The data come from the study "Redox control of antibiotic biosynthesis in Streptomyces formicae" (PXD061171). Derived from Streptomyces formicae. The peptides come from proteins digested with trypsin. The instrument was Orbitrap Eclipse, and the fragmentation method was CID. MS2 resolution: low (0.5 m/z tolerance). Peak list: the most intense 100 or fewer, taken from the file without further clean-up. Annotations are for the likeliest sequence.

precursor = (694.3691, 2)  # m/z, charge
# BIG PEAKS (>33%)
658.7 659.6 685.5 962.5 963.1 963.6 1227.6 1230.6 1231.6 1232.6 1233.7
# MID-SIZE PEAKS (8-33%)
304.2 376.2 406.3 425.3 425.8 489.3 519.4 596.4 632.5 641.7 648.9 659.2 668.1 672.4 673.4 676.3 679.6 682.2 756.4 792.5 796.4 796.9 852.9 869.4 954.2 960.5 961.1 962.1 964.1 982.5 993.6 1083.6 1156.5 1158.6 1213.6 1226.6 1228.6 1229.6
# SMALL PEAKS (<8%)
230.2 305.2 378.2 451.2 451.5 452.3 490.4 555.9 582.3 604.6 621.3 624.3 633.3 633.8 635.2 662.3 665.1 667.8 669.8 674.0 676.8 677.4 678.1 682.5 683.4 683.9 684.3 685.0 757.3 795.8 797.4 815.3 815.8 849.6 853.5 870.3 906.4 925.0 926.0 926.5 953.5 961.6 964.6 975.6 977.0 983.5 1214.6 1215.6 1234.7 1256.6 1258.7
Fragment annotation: 685.5 = precursor-18^2, 982.5 = y9, 632.5 = b3, 869.4 = y8, 756.4 = y7, 519.4 = b2, 406.3 = b1, 1213.6 = b9, 792.5 = b4, 993.6 = b7, 596.4 = y6, 1156.5 = b8, 975.6 = b7-18, 849.6 = b5, 757.3 = y7 isotope, 906.4 = b6, 1214.6 = b9 isotope, 983.5 = y9 isotope, 604.6 = a3, 870.3 = y8 isotope
Proposed peptides:
1) (tmtpro)-TLLC(cam)GGSYGR - 90%
Mods: a TMTpro tag on the N-terminus and carbamidomethylation on C4
Calculated mass: 1386.7250 Da
Precursor error: -1.0 ppm
Intensity explained: 18%
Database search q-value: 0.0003
Source protein: Beta-lactamase class C penicillin binding protein (KY5_2286c, A0A291Q793)
Position in protein: 292-301
Measured neutral mass: 1386.724 Da
Order taken from the database: none